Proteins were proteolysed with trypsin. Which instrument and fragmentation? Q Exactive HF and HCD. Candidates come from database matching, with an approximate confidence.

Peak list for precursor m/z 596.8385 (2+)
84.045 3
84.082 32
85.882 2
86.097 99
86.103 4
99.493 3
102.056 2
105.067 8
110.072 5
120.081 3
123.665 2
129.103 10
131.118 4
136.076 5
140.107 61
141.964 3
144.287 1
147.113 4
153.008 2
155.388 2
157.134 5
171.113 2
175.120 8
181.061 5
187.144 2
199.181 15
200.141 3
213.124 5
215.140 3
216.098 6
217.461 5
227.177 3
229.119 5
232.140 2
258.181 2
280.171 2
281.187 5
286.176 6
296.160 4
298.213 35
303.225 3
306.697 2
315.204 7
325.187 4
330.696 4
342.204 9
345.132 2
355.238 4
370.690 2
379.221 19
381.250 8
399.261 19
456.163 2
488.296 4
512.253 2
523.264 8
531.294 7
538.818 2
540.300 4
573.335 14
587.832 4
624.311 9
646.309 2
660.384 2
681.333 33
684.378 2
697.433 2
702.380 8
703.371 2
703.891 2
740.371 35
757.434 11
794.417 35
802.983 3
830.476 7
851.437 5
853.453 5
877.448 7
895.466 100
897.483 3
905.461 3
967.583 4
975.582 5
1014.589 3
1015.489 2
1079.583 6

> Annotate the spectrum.
86.097 imm L/I, 120.081 imm F, 171.113 int. LG, 175.120 y1, 187.144 int. TL-CO, 215.140 int. TL, 216.098 int. GTG, 232.140 y2, 258.181 int. K[Propionyl]T-CO, 281.187 b2-NH3, 286.176 int. K[Propionyl]T, 298.213 b2, 381.250 b3-H2O, 399.261 b3, 523.264 y5, 531.294 y10-H2O(2+), 540.300 y10(2+), 587.832 parent-H2O(2+), 624.311 y6, 681.333 y7, 794.417 y8, 877.448 y9-H2O, 895.466 y9, 1079.583 y10

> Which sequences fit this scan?
IK[Propionyl]TLGTGSFGR
Estimated confidence: fairly confident
Next best: -